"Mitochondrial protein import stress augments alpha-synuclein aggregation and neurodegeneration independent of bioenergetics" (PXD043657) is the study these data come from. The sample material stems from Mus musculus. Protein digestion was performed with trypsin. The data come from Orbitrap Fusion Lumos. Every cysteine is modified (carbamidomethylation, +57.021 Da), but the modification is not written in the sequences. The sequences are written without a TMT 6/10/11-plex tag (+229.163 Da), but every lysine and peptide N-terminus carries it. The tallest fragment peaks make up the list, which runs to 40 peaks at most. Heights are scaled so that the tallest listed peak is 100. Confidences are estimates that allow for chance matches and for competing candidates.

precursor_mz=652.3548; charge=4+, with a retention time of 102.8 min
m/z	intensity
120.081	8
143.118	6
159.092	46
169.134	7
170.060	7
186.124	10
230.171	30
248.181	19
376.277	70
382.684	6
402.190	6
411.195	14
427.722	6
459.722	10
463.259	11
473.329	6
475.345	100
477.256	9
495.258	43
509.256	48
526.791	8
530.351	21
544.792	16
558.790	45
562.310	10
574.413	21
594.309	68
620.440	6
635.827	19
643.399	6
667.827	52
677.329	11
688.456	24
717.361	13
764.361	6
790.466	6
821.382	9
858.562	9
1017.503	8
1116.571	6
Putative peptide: YM(ox)HSGPVVAM(ox)VWEGLNVVK
P(correct): 0.99
Formula: C113[13C]8H190N26[15N]2O31S2 | Precursor mass error: +3.8 ppm | Neutral mass: 2605.390 Da | Order taken from the database: Y1-H3, W12-E13, G14-L15
Explained peaks:
120.081	8	?
143.118	6	?
159.092	46	immonium W
169.134	7	?
170.060	7	?
186.124	10	?
230.171	30	tag ion
248.181	19	?
376.277	70	y1
382.684	6	b4 2+
402.190	6	b5-H2O 2+
411.195	14	b5 2+
427.722	6	?
459.722	10	b6 2+
463.259	11	?
473.329	6	?
475.345	100	y2
477.256	9	?
495.258	43	?
509.256	48	b7 2+
526.791	8	?
530.351	21	?
544.792	16	?
558.790	45	b8 2+
562.310	10	?
574.413	21	y3
594.309	68	b9 2+
620.440	6	?
635.827	19	?
643.399	6	?
667.827	52	b10 2+
677.329	11	b3
688.456	24	y4
717.361	13	b11 2+
764.361	6	b4
790.466	6	?
821.382	9	b5
858.562	9	y6
1017.503	8	b7
1116.571	6	b8